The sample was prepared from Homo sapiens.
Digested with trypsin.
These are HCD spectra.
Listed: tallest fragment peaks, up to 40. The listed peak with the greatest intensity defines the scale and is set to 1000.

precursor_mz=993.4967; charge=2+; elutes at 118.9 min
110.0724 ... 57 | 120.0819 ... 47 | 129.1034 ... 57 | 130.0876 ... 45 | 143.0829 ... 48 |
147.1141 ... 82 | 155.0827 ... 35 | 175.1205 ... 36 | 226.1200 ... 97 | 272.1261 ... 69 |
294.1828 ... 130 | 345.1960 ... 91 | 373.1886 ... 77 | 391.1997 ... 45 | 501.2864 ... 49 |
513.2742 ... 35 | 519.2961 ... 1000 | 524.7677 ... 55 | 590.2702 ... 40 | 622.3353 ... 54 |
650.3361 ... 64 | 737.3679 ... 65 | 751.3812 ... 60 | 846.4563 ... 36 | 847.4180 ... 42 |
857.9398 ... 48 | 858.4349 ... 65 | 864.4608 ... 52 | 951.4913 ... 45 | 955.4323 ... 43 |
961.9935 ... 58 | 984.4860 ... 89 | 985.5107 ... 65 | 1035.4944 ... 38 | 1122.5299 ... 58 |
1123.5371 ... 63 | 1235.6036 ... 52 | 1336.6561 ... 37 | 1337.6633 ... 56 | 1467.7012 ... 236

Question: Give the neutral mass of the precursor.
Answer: 1984.979 Da, which is the difference m/z − 1.00728 multiplied by 2.

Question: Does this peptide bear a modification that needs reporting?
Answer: Yes, it has deamidation on Q3 and carbamidomethylation on C13.

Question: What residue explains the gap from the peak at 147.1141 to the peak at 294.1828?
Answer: Taking the difference yields 147.0687, in agreement with phenylalanine (F), residue mass 147.0684.

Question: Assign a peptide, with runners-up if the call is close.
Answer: AAQ[+0.9840]IGAHTLSGAC[+57.0215]LDPGAFK
Match confidence: very strong, 99%

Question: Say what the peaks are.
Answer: y5+ = 519.2961 | b15+ = 1467.7012 | y2+ = 294.1828 | int(PGA) = 226.1200 | precursor-H2O++ = 984.4860 | y1+ = 147.1141 | int(PGAF) = 373.1886 | b3+ = 272.1261 | y14++ = 737.3679 | y17++ iso1 = 858.4349 | b7+ = 650.3361 | y11+ iso1 = 1123.5371 | b8+ = 751.3812 | y11+ = 1122.5299 | y1-H2O+ = 129.1034 | imm. H = 110.0724 | y13+ iso1 = 1337.6633 | a7+ = 622.3353 | b9+ = 864.4608 | y12+ = 1235.6036 | y17++ = 857.9398 | b2+ = 143.0829 | imm. F = 120.0819 | y1-NH3+ = 130.0876 | b10+ = 951.4913 | y10+ = 1035.4944 | y13+ = 1336.6561 | b9-H2O+ = 846.4563 | b6+ = 513.2742 | int(PG) = 155.0827